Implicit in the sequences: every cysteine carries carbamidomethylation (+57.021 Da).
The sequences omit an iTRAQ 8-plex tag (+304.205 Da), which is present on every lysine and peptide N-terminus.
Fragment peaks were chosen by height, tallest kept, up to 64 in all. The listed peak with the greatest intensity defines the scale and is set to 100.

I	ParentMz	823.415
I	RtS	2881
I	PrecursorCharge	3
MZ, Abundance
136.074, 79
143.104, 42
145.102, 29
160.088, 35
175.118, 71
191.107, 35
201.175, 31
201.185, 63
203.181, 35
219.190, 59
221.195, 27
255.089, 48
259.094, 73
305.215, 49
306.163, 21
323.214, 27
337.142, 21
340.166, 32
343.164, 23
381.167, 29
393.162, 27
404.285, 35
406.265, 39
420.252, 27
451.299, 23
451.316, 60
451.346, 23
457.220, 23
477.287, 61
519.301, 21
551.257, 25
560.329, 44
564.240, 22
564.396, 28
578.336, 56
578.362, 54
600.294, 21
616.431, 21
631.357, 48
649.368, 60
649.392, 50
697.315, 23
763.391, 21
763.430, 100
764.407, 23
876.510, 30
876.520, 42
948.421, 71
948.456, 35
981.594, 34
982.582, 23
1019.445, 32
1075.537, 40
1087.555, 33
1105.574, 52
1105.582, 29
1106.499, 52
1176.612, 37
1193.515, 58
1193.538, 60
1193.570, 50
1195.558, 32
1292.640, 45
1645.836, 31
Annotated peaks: 175.12 (y(1)) | 600.29 (y(4)) | 948.46 (y(7)) | 1106.50 (y(9)) | 1193.54 (y(10)) | 406.27 (b(1)) | 578.34 (b(3)) | 649.39 (b(4)) | 763.43 (b(5)) | 876.51 (b(6)) | 1105.58 (b(8)) | 1176.61 (b(9)) | 697.32 (y(5)-NH3) | 560.33 (b(3)-H2O) | 1087.56 (b(8)-H2O) | 343.16 (int LND) | 305.22 (cleaved tag)
Call: TATANLNDAVSSASFNFMFR, probability 99%
Monoisotopic mass: 2467.2109 Da
Backbone bonds with an ion: 12 of 19
Precursor neutral mass: 2467.223 Da
Order not shown by the fragments: A2-T3, N7-D8, S12-A13, S14-N16, F17-F19

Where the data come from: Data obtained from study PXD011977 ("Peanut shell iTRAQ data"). The sample was sourced from Arachis hypogaea. Recorded for this sample: run type: fraction series; material: shell; extract: high-pH reversed-phase peptide fraction; itraq channels: mixed treatment conditions. The digest was prepared with trypsin. The mass spectrometer was TripleTOF 5600.